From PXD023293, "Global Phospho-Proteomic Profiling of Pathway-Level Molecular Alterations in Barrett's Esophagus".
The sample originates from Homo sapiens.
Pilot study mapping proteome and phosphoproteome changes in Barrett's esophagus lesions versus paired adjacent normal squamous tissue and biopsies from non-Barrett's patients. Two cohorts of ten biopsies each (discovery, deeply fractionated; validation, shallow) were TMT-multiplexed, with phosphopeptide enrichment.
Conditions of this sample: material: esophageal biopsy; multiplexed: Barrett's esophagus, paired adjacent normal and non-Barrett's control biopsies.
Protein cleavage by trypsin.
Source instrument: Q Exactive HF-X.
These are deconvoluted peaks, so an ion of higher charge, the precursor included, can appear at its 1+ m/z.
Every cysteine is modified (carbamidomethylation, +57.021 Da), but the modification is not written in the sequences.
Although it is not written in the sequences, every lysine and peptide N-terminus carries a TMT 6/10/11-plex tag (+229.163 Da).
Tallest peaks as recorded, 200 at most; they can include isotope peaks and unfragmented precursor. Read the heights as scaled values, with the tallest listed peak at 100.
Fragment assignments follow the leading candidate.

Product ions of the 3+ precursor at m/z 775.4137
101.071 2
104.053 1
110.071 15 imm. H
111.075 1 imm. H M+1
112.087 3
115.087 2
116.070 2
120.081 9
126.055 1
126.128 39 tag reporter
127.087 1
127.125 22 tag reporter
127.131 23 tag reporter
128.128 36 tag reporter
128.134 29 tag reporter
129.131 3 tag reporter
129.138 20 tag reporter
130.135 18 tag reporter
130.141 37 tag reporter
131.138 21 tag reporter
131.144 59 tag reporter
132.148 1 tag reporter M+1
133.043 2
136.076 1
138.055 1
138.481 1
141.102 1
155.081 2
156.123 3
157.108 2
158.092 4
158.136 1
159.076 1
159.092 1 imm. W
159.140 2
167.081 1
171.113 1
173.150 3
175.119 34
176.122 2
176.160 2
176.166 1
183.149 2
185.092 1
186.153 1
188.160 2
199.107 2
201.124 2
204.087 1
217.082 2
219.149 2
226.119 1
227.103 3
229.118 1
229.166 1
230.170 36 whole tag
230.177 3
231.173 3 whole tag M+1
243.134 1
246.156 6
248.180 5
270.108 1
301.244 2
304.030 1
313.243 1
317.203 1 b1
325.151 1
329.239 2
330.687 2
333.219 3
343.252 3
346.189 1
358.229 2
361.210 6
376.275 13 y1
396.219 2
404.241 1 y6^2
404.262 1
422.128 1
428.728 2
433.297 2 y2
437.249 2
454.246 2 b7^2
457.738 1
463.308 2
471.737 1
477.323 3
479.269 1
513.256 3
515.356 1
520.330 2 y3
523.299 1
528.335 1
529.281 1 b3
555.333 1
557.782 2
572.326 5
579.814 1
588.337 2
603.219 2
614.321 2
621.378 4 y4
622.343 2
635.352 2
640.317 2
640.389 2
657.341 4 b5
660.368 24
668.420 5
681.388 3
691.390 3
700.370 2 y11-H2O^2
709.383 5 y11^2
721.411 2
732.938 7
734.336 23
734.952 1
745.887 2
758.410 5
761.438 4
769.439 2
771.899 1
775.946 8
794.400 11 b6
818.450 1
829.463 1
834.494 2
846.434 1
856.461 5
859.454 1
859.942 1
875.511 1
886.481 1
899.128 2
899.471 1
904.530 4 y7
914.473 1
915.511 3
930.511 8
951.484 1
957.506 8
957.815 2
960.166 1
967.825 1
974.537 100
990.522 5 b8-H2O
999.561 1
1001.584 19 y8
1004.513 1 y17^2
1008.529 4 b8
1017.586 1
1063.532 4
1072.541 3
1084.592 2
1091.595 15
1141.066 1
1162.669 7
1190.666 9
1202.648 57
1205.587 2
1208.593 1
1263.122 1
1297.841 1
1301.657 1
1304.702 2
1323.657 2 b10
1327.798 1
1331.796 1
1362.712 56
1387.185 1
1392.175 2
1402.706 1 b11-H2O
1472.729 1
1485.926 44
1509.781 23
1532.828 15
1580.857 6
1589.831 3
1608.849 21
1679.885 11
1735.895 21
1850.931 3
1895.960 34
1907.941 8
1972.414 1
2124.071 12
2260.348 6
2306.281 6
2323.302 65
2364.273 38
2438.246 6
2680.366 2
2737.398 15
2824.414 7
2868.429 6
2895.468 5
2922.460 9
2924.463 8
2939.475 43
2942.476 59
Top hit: SPDGAHLTWEPPSVTSGK (prob. 90%)
Elemental formula: C98[13C]8H164N24[15N]2O32
Mass error: -0.9 ppm
Matched intensity: 29%
Cleavages seen: 13 of 17
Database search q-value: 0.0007
From protein: Host cell factor 1 (HCFC1, P51610)
Location: 1902-1919
Species: Homo sapiens
Order not fixed by the main ion series: P2-D3, G4-A5, W9-E10, S13-V14